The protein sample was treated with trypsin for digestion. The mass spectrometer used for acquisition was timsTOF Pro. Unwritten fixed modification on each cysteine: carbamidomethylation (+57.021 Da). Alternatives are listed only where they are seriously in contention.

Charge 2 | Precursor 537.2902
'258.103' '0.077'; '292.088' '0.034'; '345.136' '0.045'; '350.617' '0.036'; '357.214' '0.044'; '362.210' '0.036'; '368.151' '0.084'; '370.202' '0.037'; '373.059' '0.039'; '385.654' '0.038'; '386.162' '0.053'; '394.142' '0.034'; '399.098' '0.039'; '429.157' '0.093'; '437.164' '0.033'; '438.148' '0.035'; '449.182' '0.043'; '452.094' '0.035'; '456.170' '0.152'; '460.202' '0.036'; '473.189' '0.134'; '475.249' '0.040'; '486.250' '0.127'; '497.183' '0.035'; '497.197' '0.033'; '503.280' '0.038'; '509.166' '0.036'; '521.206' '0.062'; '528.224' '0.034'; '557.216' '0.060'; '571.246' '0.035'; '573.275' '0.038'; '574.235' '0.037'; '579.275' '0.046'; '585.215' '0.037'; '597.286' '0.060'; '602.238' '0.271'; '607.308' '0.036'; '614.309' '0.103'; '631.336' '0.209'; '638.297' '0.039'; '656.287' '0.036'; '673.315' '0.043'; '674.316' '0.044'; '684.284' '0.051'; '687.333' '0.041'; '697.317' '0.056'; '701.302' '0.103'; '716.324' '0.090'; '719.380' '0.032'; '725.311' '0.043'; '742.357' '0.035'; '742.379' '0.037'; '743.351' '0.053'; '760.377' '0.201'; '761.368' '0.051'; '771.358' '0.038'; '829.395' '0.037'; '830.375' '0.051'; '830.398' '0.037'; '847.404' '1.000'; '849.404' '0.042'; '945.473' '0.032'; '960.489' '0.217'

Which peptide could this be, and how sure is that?
1) LLSEQQEVK - very strong

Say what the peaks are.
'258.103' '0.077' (?); '292.088' '0.034' (?); '345.136' '0.045' (SEQ internal); '350.617' '0.036' (?); '357.214' '0.044' (y3-H2O); '362.210' '0.036' (?); '368.151' '0.084' (EQQ-H2O internal); '370.202' '0.037' (?); '373.059' '0.039' (?); '385.654' '0.038' (?); '386.162' '0.053' (EQQ internal); '394.142' '0.034' (?); '399.098' '0.039' (?); '429.157' '0.093' (?); '437.164' '0.033' (?); '438.148' '0.035' (?); '449.182' '0.043' (?); '452.094' '0.035' (?); '456.170' '0.152' (?); '460.202' '0.036' (?); '473.189' '0.134' (?); '475.249' '0.040' (?); '486.250' '0.127' (y4-NH3); '497.183' '0.035' (?); '497.197' '0.033' (?); '503.280' '0.038' (y4); '509.166' '0.036' (?); '521.206' '0.062' (?); '528.224' '0.034' (?); '557.216' '0.060' (?); '571.246' '0.035' (?); '573.275' '0.038' (?); '574.235' '0.037' (?); '579.275' '0.046' (?); '585.215' '0.037' (?); '597.286' '0.060' (?); '602.238' '0.271' (?); '607.308' '0.036' (?); '614.309' '0.103' (y5-NH3); '631.336' '0.209' (y5); '638.297' '0.039' (?); '656.287' '0.036' (?); '673.315' '0.043' (?); '674.316' '0.044' (?); '684.284' '0.051' (?); '687.333' '0.041' (?); '697.317' '0.056' (?); '701.302' '0.103' (?); '716.324' '0.090' (?); '719.380' '0.032' (?); '725.311' '0.043' (?); '742.357' '0.035' (?); '742.379' '0.037' (y6-H2O); '743.351' '0.053' (y6-NH3); '760.377' '0.201' (y6); '761.368' '0.051' (?); '771.358' '0.038' (?); '829.395' '0.037' (y7-H2O); '830.375' '0.051' (y7-NH3); '830.398' '0.037' (y7-H2O iso1); '847.404' '1.000' (y7); '849.404' '0.042' (?); '945.473' '0.032' (?); '960.489' '0.217' (y8)

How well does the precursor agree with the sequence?
Calculated m/z 537.2955 implies an error of -9.9 ppm.

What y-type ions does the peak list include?
y4, y5, y6, y7 and y8.